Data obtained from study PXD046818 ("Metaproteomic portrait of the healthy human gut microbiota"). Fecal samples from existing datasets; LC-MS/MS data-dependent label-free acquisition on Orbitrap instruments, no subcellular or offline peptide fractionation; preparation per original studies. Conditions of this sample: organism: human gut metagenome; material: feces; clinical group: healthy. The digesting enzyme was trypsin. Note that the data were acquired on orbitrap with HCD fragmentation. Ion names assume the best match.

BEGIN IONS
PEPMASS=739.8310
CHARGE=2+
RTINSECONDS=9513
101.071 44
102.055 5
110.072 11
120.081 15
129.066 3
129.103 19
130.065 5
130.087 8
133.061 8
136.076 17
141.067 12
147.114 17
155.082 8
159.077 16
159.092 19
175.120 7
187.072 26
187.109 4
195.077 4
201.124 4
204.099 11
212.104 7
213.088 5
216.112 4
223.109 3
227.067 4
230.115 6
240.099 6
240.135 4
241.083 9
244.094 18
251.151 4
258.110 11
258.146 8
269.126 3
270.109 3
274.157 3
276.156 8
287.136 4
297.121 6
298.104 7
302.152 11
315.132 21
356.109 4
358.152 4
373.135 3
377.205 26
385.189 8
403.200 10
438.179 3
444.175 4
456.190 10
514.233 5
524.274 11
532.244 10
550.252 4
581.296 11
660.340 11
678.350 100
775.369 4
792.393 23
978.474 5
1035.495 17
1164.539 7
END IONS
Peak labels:
- 678.350: y6
- 101.071: immonium Q
- 377.205: y3
- 187.072: b2
- 792.393: y7
- 315.132: b3
- 159.092: immonium W
- 129.103: y1-H2O
- 244.094: internal-DQ
- 1035.495: y9
- 147.114: y1
- 159.077: a2
- 120.081: immonium F
- 660.340: y6-H2O
- 524.274: y4
- 258.110: internal-QE
- 581.296: y5
- 302.152: internal-PGF
- 403.200: internal-PGFT
- 532.244: internal-PGFTE
- 276.156: y2
- 258.146: y2-H2O
- 155.082: internal-PG
- 130.087: y1-NH3
- 212.104: internal-NP
- 1164.539: y10
- 298.104: b3-NH3
- 240.099: internal-QE-H2O
- 230.115: internal-QE-CO
- 297.121: b3-H2O
- 102.055: immonium E
- 978.474: y8
- 358.152: internal-GWN
- 775.369: y7-NH3
- 444.175: b4
- 287.136: a3
- 269.126: internal-NPG
- 373.135: internal-DQE
Proposed peptide: ADQEGWNPGFTEK, 0.99
Molecular formula: C65H91N17O23; Calculated mass: 1477.6474 Da; Share of listed intensity explained: 77%; Backbone bonds with an ion: 11 of 12; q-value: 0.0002